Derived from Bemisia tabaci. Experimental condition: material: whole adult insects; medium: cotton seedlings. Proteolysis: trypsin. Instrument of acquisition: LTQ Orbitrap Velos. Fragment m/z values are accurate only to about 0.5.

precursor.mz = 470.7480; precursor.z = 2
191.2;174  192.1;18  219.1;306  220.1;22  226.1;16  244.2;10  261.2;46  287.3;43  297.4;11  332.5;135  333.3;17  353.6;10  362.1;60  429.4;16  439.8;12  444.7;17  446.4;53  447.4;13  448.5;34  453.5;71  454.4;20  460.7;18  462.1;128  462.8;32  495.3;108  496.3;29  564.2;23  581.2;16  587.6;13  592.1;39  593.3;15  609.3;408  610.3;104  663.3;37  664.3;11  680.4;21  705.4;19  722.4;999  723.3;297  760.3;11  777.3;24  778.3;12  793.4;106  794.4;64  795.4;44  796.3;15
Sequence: FALNYANK, 0.99
Formula: C44H65N11O12; Calculated mass: 939.4814 Da; Precursor mass error: +0.0 ppm; Neutral mass: 939.481 Da; Order not shown by the fragments: Y5-A6
Fragment ions:
191.2	a2
219.1	b2
261.2	y2
446.4	b4
447.4	b4 M+1
495.3	y4
496.3	y4 M+1
609.3	y5
610.3	y5 M+1
663.3	b6-NH3
664.3	b6-NH3 M+1
680.4	b6
722.4	y6
723.3	y6 M+1
777.3	b7-NH3
778.3	b7-NH3 M+1
793.4	y7
794.4	b7